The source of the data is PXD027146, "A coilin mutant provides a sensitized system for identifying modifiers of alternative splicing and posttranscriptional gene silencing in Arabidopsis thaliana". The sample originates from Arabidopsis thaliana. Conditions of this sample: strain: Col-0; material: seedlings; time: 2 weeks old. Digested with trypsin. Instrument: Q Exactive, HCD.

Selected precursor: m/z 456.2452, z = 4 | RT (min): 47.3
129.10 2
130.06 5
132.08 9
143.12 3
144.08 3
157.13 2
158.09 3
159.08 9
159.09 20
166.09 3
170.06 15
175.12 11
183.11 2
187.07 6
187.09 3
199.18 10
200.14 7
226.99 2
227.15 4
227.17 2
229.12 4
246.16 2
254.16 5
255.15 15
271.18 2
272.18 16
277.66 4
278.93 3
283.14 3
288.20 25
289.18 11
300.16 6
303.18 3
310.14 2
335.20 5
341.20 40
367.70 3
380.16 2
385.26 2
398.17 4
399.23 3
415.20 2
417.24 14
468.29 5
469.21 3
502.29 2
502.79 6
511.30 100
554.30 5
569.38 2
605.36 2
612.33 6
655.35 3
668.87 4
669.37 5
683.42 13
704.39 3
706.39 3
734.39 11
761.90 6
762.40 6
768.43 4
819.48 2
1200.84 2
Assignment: WIDALSDPRITHEIR
Probability: 0.99
Not ruled out: none close
Modified residues: none; Formula: C81H128N24O24; Monoisotopic mass: 1820.9533 Da; Mass error: -0.9 ppm; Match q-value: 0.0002; Neutral mass: 1820.952 Da
Marked peaks:
- 158.09: y1-NH3
- 159.08: int DA-CO
- 159.09: imm W
- 175.12: y1
- 187.07: int DA
- 229.12: int ID
- 254.16: int PR
- 271.18: y2-NH3
- 272.18: a2
- 277.66: y4²⁺
- 288.20: y2
- 300.16: int IDA
- 341.20: y8³⁺
- 399.23: y3-H2O
- 415.20: b3
- 417.24: y3
- 468.29: int PRIT
- 502.29: y8-H2O²⁺
- 502.79: y8-NH3²⁺
- 511.30: y8²⁺
- 554.30: y4
- 612.33: y10²⁺
- 655.35: y5
- 668.87: y11²⁺
- 669.37: y11²⁺ iso1
- 704.39: y12²⁺
- 734.39: int PRITHE
- 761.90: y13²⁺
- 762.40: y13²⁺ iso1
- 768.43: y6